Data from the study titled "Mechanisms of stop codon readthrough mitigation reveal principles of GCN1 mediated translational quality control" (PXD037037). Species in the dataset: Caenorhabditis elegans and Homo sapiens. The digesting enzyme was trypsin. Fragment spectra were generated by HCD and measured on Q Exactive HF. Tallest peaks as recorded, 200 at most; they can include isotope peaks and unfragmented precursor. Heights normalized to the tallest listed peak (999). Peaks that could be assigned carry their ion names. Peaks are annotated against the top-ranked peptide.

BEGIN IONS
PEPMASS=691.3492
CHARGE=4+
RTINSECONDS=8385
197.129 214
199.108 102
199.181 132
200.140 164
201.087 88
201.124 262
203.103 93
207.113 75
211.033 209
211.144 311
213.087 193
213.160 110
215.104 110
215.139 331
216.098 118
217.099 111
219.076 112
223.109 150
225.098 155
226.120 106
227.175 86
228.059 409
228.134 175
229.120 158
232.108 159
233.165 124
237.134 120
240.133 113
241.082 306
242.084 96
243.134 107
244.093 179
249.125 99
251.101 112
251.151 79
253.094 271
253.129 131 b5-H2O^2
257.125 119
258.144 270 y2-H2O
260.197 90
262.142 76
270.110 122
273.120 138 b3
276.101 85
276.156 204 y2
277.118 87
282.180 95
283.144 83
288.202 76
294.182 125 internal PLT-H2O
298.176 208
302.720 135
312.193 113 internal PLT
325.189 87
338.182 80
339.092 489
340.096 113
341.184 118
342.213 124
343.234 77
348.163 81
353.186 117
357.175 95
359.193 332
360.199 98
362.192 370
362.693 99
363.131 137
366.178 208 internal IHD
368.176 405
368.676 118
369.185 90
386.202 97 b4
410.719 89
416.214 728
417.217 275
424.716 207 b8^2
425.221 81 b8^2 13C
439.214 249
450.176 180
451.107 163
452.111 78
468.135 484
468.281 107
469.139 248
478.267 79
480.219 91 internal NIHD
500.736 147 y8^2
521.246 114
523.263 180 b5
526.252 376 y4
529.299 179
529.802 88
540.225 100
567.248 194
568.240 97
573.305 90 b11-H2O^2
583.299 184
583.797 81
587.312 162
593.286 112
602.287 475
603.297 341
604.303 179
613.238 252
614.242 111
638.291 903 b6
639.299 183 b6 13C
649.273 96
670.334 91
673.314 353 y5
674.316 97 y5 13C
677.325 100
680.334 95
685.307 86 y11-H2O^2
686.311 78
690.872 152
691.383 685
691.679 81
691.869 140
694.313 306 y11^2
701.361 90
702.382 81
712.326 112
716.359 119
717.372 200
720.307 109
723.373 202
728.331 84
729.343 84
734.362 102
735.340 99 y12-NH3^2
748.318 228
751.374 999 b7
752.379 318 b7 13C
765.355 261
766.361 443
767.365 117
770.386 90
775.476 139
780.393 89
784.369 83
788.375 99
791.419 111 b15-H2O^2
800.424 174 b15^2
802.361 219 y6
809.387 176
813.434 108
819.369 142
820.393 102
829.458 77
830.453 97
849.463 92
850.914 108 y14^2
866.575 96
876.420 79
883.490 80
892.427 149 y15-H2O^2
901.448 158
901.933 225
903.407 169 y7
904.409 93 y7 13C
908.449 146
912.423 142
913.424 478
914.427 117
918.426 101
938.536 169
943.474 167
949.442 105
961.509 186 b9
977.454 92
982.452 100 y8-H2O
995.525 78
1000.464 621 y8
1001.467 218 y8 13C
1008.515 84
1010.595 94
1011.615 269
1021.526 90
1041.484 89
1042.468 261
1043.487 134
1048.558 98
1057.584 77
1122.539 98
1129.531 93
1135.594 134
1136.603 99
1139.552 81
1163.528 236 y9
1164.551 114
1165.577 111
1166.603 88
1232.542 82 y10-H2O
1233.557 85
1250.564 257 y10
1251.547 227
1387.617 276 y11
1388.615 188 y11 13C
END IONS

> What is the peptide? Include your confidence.
ASNIHDIPLTTLVHSYPTEFSYEK, probability 99%

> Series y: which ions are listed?
y2, y4, y5, y6, y7, y8, y9, y10, y11 and y14.

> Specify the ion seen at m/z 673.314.
The peak at m/z 673.314 belongs to y5, i.e. the last 5 residues (FSYEK), charge 1+.

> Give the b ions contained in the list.
b3, b4, b5, b6, b7, b8, b9 and b15.